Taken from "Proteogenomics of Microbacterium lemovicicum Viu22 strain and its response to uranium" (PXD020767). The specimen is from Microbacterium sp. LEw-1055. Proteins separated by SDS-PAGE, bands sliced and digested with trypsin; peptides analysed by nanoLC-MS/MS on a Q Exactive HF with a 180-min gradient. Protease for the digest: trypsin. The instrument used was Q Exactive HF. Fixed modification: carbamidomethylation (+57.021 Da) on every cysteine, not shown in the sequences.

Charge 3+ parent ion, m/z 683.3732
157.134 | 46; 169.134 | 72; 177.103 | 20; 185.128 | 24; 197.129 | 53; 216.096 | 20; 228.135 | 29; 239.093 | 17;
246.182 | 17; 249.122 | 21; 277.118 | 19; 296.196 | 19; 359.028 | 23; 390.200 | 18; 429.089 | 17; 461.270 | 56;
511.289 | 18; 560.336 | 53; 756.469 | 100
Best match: LATFFELVQQDPVVSQVK
Conf.: very likely
Modifications: none | Elemental formula: C95H150N22O28 | Precursor mass error: -0.6 ppm | From protein: Glycogen debranching protein (RSA3_05710, A0A147F9W1) | Location: 359-376 | Residues the ladder does not order: L1-A2, T3-D11, P12-V13, S15-Q16, V17-K18
Peak identities: 157.13 [a2]; 169.13 [int(PV-CO)]; 185.13 [b2]; 197.13 [int(PV)]; 216.10 [int(SQ)]; 228.14 [int(VQ)]; 246.18 [y2]; 249.12 [int(TF)]; 277.12 [int(FE)]; 296.20 [int(PVV)]; 390.20 [int(FEL)]; 461.27 [y4]; 511.29 [int(PVVSQ)]; 560.34 [y5]; 756.47 [y7]